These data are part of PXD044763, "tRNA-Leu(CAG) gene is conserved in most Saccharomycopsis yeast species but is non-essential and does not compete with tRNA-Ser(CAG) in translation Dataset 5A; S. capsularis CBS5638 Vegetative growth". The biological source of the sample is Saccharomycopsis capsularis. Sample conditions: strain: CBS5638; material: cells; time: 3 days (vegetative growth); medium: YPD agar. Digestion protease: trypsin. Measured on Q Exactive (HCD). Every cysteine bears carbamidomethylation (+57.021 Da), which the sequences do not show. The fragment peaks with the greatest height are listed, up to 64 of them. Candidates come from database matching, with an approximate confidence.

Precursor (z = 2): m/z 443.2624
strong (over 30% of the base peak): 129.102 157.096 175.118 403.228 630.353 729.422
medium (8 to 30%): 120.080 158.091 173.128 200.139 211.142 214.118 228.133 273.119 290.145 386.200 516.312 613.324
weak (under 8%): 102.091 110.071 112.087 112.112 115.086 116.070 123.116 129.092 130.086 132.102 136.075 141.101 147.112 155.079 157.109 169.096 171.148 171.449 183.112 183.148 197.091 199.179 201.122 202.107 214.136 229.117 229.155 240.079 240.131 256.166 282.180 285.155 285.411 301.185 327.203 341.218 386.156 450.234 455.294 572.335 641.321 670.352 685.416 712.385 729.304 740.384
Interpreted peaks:
m/z 175.118: y1 +R
m/z 290.145: y2 +D
m/z 403.228: y3 +I
m/z 516.312: y4 +I
m/z 630.353: y5 +N
m/z 729.422: y6 +V
m/z 157.096: b2 +GV
m/z 256.166: b3 +V
m/z 157.109: y1-H2O
m/z 158.091: y1-NH3
m/z 273.119: y2-NH3
m/z 386.200: y3-NH3
m/z 613.324: y5-NH3
m/z 129.102: a2
m/z 200.139: int(NI-CO)
m/z 201.122: int(ID-CO)
m/z 214.118: int(VN)
m/z 228.133: int(NI)
m/z 229.117: int(ID)
m/z 327.203: int(VNI)
m/z 341.218: int(NII)
m/z 112.087: imm R-NH3
Interpretation: GVVNIIDR (confidence 99%)
PTMs: none | Elemental formula: C38H68N12O12 | Calculated mass: 884.5080 Da | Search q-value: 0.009 | Protein: Elongation factor G, mitochondrial (MEF1, A0AAV5QVK4) | Neutral mass: 884.510 Da | Residues the ladder does not order: G1-V2